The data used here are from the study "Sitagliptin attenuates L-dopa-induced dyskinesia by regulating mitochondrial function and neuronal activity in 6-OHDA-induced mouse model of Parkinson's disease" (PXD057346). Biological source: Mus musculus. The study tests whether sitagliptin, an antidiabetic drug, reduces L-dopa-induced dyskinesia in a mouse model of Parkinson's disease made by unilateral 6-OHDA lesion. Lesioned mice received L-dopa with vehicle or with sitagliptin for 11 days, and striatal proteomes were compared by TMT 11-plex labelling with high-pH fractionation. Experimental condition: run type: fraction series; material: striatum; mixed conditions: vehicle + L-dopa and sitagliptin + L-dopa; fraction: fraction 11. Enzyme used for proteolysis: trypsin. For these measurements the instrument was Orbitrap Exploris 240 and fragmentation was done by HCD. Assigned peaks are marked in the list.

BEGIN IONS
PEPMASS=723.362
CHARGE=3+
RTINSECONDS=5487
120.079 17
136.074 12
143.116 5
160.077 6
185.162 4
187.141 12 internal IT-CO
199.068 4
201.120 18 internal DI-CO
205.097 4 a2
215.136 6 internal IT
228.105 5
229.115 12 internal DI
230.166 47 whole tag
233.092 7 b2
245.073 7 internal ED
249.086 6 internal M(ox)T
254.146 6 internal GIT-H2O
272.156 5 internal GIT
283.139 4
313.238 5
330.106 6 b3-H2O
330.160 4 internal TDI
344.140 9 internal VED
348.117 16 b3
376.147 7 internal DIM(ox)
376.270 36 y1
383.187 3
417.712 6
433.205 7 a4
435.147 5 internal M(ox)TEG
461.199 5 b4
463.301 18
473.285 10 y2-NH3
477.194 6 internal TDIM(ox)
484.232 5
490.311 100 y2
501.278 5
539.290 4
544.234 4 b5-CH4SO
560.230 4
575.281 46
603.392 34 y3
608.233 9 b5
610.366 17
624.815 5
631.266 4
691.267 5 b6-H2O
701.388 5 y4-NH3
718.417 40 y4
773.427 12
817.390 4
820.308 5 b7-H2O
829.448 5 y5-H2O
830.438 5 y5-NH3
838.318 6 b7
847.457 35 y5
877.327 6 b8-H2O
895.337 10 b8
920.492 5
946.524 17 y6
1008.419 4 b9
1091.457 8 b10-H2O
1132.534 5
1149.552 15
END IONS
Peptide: MTDIM(ox)TEGITIVEDINK(tmt), 99%
Monoisotopic mass: 2167.0955 Da; Intensity explained: 71%; Cleavages seen: 13 of 16; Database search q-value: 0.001; Protein's organism: Mus musculus; Neutral mass: 2167.064 Da